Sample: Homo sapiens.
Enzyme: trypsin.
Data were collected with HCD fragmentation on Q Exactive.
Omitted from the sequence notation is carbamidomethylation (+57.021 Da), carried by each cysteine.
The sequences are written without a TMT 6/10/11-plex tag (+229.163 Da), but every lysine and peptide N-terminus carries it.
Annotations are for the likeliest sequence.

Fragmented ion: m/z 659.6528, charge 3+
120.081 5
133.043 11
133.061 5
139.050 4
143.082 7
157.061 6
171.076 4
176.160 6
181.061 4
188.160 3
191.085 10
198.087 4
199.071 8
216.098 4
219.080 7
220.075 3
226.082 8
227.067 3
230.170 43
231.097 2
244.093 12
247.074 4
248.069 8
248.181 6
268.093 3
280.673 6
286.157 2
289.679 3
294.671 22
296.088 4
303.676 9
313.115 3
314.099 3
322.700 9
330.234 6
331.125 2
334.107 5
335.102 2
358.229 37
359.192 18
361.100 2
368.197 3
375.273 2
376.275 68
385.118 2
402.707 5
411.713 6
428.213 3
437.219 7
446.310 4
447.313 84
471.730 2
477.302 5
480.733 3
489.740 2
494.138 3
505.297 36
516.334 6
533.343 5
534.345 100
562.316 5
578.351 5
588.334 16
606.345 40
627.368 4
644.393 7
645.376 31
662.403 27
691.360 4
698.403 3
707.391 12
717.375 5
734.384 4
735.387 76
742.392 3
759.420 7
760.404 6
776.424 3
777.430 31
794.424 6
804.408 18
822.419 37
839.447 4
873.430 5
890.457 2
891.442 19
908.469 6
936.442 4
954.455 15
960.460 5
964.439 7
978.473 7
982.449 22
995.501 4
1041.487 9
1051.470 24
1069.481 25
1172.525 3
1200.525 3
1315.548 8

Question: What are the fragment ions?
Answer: y1 +K (376.275) | y2 +A (447.313) | y3 +S (534.345) | y4 +Q (662.403) | y5 +D (777.430) | y6 +M (908.469) | y7 +S (995.501) | b1 +Q (358.229) | b2 +F (505.297) | b3 +T (606.345) | b4 +E (735.387) | b5 +S (822.419) | b6 +C (982.449) | b7 +S (1069.481) | b8 +M (1200.525) | b9 +D (1315.548) | y3-H2O (516.334) | y4-H2O (644.393) | y4-NH3 (645.376) | y4-H2O²⁺ (322.700) | y5-H2O (759.420) | y5-NH3 (760.404) | y6-H2O (890.457) | y6-NH3 (891.442) | y7-NH3 (978.473) | y7-NH3²⁺ (489.740) | b3-H2O (588.334) | b4-H2O (717.375) | b5-H2O (804.408) | b6-H2O (964.439) | b7-H2O (1051.470) | a1 (330.234) | a2 (477.302) | a3 (578.351) | a4 (707.391) | a5 (794.424) | a6 (954.455) | a7 (1041.487) | a8 (1172.525) | SM-CO internal (191.085) | QS-H2O internal (198.087) | QS internal (216.098) | SM internal (219.080) | SC-CO internal (220.075) | TE internal (231.097) | DQ internal (244.093) | MD internal (247.074) | SC internal (248.069) | DQS-H2O internal (313.115) | DQS internal (331.125) | SMD internal (334.107) | SCS internal (335.102) | CSMD internal (494.138) | imm(F) (120.081) | imm(C(cam)) (133.043) | cleaved tag (230.170)

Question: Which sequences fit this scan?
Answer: QFTESCSMDQSAK, 99%